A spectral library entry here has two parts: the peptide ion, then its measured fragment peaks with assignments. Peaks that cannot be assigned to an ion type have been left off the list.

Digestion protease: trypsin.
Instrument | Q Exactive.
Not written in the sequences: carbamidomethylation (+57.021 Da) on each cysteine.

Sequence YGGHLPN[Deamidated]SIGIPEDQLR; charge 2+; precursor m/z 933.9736
167.093	2 <GH-CO internal>
175.119	3 <y1+>
195.088	1 <GH internal>
223.156	2 <HL-CO internal>
251.151	3 <HL internal>
252.110	3 <GGH internal>
365.194	3 <GGHL internal>
387.178	19 <a4+>
415.173	27 <b4+>
416.262	12 <y3+>
455.242	2 <y8-H2O++>
500.262	31 <a5+>
528.258	32 <b5+>
531.290	5 <y4+>
740.357	4 <y6-NH3+>
757.384	17 <y6+>
927.491	9 <y8+>
1040.571	5 <y9+>
1110.564	3 <b11+>
1127.608	45 <y10+>
1242.635	16 <y11+>
1321.672	22 <y12-H2O+>
1339.691	100 <y12+>
1452.784	3 <y13+>
Reliability: 99%

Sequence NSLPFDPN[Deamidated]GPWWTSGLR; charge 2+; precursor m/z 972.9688
120.082	9 <Imm-F>
174.087	6 <a2+>
175.120	11 <y1+>
184.072	5 <b2-H2O+>
202.082	14 <b2+>
288.203	9 <y2+>
297.156	9 <b3-H2O+>
298.142	3 <b3-NH3+>
315.168	7 <b3+>
360.155	45 <PFD internal>
533.302	11 <y5+>
1059.533	100 <y9+>
1174.576	8 <y10+>
1271.620	78 <y11+>
1630.746	8 <y14+>
Reliability: 99%